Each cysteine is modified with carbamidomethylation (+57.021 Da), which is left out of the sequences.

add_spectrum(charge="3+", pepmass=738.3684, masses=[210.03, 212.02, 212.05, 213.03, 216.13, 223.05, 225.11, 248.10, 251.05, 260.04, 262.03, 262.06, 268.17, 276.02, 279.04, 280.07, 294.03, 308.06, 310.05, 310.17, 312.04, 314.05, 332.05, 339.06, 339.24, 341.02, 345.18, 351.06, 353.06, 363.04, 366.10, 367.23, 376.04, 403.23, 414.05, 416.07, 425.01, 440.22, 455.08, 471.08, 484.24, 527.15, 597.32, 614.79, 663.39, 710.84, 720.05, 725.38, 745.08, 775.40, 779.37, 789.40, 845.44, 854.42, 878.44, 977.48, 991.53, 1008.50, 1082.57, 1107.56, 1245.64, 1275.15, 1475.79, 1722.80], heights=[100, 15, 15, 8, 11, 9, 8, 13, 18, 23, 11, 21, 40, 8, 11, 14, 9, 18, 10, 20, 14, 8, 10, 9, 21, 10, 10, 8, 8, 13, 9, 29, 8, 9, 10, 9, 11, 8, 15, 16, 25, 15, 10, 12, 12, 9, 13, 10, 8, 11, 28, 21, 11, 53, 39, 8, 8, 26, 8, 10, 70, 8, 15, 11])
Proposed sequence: SKELTTEIDNNIEQISSYK picked at isotope +1 (85%)
Modifications: none; Chemical formula: C94H154N24O37; Matched intensity: 16%; Cleavages seen: 8 of 18; Stretches of unproven order: S1-K2, L4-E7, I8-I12, Y18-K19
Marked peaks: 310.17 [y2] | 484.24 [y4] | 597.32 [y5] | 725.38 [y6] | 854.42 [y7] | 216.13 [b2] | 345.18 [b3] | 789.40 [b7] | 614.79 [b11-NH3(2+)]

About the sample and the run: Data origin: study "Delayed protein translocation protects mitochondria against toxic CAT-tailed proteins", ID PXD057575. Sample from Saccharomyces cerevisiae. The protein sample was treated with trypsin for digestion. MS used: impact II. The peak lists were processed by MaxQuant, which moves fragments of known charge to their 1+ m/z.